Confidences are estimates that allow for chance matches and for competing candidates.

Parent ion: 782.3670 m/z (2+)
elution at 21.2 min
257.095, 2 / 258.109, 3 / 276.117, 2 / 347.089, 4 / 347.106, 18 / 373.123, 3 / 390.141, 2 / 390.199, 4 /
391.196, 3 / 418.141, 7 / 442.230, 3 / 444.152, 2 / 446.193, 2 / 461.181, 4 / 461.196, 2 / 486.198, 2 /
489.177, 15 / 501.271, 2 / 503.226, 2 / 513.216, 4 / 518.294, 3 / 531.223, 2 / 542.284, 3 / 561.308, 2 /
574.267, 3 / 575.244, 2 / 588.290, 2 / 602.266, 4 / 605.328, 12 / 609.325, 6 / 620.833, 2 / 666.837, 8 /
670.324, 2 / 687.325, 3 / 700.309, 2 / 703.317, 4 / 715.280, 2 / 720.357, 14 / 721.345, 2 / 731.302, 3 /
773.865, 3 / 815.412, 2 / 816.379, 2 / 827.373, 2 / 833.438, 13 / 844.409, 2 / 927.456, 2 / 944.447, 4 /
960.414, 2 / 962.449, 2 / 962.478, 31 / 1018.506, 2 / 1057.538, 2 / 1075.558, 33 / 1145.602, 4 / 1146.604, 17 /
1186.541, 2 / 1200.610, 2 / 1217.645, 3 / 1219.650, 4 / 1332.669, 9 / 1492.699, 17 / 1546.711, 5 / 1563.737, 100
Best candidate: AC(cam)DAALELDSKNEK
Posterior probability: 99%
Modifications: carbamidomethylation on C2; Precursor mass error: -3.3 ppm; Explained intensity: 78%; Bonds covered: 11 of 13; Measured neutral mass: 1562.719 Da; Order not fixed by the main ion series: N12-K14
Identified fragments:
mz,ion
1563.74,p
1075.56,y9
962.48,y8
347.11,b3
1146.60,y10
1492.70,y13
489.18,b5
720.36,y6
833.44,y7
605.33,y5
1332.67,y12
666.84,y12^2
418.14,b4
609.33,y11^2
461.18,a5
390.20,y3
602.27,b6
518.29,y4
258.11,int DAA
574.27,a6
1217.65,y11
731.30,b7
773.87,p-NH3^2
501.27,y4-NH3
1200.61,y11-NH3
700.31,b13-H2O^2

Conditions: Species: Adineta vaga. Protease used: trypsin. Note that the instrument was timsTOF Pro.